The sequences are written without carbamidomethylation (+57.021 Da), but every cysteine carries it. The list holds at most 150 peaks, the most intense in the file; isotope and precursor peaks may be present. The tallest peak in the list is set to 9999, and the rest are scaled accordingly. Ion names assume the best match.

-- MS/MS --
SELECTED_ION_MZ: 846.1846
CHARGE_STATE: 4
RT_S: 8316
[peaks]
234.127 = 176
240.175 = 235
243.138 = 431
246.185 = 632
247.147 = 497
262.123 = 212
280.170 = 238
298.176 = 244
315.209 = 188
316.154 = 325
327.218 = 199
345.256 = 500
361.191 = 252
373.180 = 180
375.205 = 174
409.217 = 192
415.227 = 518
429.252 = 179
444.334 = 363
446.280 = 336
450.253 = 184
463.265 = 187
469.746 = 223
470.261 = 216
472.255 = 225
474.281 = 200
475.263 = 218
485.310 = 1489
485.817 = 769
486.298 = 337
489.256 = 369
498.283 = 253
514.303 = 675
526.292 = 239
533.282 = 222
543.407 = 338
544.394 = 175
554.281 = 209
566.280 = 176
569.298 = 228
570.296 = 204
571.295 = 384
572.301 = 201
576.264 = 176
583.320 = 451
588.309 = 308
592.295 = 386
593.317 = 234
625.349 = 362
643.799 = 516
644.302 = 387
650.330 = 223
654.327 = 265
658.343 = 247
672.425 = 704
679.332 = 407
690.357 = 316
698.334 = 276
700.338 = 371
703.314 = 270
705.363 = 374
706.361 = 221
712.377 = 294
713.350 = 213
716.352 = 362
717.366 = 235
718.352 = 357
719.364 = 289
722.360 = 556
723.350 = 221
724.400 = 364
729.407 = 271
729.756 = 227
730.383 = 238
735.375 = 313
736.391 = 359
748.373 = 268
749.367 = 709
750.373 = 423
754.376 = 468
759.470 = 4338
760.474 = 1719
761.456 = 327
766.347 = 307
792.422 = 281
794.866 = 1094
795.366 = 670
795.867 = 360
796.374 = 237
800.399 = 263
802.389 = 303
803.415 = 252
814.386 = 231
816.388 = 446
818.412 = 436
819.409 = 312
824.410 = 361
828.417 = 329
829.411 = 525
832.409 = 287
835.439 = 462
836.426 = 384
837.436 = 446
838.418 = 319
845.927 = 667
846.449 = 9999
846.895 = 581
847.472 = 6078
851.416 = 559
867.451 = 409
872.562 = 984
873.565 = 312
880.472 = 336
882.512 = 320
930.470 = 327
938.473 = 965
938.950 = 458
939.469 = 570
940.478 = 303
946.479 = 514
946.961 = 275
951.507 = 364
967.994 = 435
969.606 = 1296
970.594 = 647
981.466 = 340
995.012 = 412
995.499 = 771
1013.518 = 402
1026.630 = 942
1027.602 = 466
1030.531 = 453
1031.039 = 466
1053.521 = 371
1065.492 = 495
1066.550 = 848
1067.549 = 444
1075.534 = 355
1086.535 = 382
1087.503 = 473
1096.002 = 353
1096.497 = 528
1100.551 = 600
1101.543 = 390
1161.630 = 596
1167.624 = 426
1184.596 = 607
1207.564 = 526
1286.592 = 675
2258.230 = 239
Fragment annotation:
y7	759.470
y7+i	760.474
y9^2	485.310
y9	969.606
y8	872.562
y17^2	938.473
y10	1026.630
y6	672.425
y2	246.185
b20-17^2	1096.497
y3	345.256
b2	247.147
b10	1065.492
y19^2+i	1031.039
y19^2	1030.531
y18^2	995.012
b6-17	571.295
b7-17	718.352
b20-18^2	1096.002
a5	446.280
internal SEV	316.154
b7	735.375
y8+i	873.565
b6	588.309
b8-17	832.409
b4	361.191
internal PISEV	526.292
b7-18	717.366
b6-17+i	572.301
b5	474.281
internal LNF	375.205
Peptide call: FVGGLNFNTDEQALEDHFSSFGPISEVVVVK (confidence 0.99)
Formula: C154H229N37O49
Theoretical neutral mass: 3380.6565 Da
Matched intensity: 26%
Bond coverage: 16 of 30
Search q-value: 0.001
Protein's organism: Homo sapiens
Measured neutral mass: 3380.709 Da
Termini: one end was not made by the enzyme

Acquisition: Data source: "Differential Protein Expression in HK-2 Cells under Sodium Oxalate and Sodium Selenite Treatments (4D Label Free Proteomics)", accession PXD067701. Origin (species): Homo sapiens. Experimental condition: strain: HK-2; material: cells; treatment: sodium oxalate. Proteins were cut into peptides with trypsin. Peptides were fragmented with HCD and the spectra were recorded on Q Exactive.